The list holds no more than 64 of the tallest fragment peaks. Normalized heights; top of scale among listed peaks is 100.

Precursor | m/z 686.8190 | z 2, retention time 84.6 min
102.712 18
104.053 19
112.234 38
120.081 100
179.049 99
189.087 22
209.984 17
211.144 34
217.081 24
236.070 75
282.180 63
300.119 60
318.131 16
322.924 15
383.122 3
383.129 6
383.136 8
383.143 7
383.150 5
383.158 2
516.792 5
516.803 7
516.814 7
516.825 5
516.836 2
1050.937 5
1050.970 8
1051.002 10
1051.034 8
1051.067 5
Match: SETFLPIAMFGC(+57.02)
Estimated probability: 90%
Mods: carbamidomethylation on C12
Formula: C62H93N13O18S2
Theoretical neutral mass: 1371.6203 Da
Precursor mass error: +2.3 ppm
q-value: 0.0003
Source protein: Triosephosphate isomerase (tpiA, S6A998)
Assigned peaks: Imm-F 120.08 | y1 179.05 | y2 236.07 | int(PIA) 282.18 | b3-H2O 300.12 | int(LP) 211.14 | b2 217.08 | a2 189.09 | Imm-M 104.05 | b3 318.13 | y3 383.14

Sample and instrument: Experimental condition: organism: Treponema pedis; material: cell pellet. The sample was digested using trypsin. The measurements were made on Q Exactive.